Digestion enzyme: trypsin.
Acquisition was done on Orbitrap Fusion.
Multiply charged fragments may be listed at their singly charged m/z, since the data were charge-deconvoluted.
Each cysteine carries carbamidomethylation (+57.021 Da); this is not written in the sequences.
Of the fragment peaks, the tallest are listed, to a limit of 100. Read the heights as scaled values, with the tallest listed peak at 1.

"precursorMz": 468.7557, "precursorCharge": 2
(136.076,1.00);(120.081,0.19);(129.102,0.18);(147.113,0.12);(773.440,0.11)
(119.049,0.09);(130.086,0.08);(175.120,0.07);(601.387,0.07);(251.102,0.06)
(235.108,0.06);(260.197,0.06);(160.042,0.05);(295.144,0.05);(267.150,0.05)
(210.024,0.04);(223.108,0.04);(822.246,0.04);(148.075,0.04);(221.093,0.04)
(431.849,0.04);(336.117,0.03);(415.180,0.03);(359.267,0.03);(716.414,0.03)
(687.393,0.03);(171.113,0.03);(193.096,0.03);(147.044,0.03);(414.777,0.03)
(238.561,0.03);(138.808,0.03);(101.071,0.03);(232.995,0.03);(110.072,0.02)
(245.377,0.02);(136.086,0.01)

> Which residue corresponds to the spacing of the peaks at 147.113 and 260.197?
The residue matching the gap of 113.084 is leucine or isoleucine (L/I), residue mass 113.084.

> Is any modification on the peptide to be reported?
No modifications to list.

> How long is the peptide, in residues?
The peptide is 8 residues long.

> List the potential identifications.
YGDLEVLK
Estimated probability: 0.99

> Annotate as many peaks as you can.
y1-H2O = 129.10, y1-NH3 = 130.09, immonium Y = 136.08, y1 = 147.11, a2 = 193.10, b2 = 221.09, y2 = 260.20, b3 = 336.12, y3 = 359.27, GDLE internal = 415.18, y5 = 601.39, y6 = 716.41, y7 = 773.44

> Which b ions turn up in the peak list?
b2 and b3.

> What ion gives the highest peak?
m/z 136.076 corresponds to immonium Y, i.e. the immonium ion of tyrosine.